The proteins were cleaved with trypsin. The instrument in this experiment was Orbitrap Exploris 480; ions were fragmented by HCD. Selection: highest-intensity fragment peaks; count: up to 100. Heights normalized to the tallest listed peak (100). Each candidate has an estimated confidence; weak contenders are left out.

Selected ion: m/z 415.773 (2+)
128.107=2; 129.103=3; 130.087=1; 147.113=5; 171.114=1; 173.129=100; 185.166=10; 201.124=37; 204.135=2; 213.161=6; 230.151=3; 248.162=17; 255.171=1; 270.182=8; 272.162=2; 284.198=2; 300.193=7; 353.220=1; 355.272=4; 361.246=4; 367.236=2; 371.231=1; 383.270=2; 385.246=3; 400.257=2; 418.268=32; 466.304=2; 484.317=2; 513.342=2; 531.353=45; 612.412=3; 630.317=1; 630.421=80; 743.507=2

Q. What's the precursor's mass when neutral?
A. Multiplying (m/z − 1.00728) by 2 gives a neutral mass of 829.531 Da.

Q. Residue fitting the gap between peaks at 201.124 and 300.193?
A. The gap equals 99.069 and corresponds to valine (V), which has a residue mass of 99.068.

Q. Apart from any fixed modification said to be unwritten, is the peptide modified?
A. None to report.

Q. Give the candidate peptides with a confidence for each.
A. SLVIGLTK (confidence 99%)

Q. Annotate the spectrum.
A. y1-H2O = 129.103 | y1-NH3 = 130.087 | y1 = 147.113 | internal IG = 171.114 | a2 = 173.129 | internal LV-CO = 185.166 | b2 = 201.124 | internal LV = 213.161 | y2-H2O = 230.151 | y2 = 248.162 | internal VIG = 270.182 | internal GLT = 272.162 | internal IGL = 284.198 | b3 = 300.193 | y3 = 361.246 | internal LVIG = 383.270 | internal IGLT = 385.246 | y4-H2O = 400.257 | y4 = 418.268 | y5-H2O = 513.342 | y5 = 531.353 | y6-H2O = 612.412 | y6 = 630.421 | y7 = 743.507

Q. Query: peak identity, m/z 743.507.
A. The m/z 743.507 peak is y7, meaning the last 7 residues (LVIGLTK), charge 1+.

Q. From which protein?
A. Large ribosomal subunit protein uL2 (rplB, Q72CH7, Nitratidesulfovibrio vulgaris), residues 32 to 39.